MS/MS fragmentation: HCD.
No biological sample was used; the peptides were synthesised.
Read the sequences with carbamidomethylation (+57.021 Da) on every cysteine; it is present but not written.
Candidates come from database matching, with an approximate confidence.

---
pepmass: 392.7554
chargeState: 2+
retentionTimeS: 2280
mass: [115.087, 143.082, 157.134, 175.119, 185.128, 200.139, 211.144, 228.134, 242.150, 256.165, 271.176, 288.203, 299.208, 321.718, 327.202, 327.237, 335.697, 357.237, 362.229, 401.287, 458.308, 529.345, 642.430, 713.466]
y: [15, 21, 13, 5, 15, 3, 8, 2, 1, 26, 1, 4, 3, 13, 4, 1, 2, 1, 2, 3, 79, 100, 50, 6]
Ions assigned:
175.119	y1+ +R
288.203	y2+ +L
401.287	y3+ +L
458.308	y4+ +G
529.345	y5+ +A
642.430	y6+ +L
321.718	y6++
713.466	y7+ +A
357.237	y7++
143.082	b2+ +AA
256.165	b3+ +L
327.202	b4+ +A
271.176	y2-NH3+
115.087	a2+
299.208	a4+
157.134	int. AL-CO
185.128	int. AL
242.150	int. LAG
What it could be:
  AALAGLLR 0.99
Modified residues: none
Matched intensity: 95%
Bonds covered: 7 of 7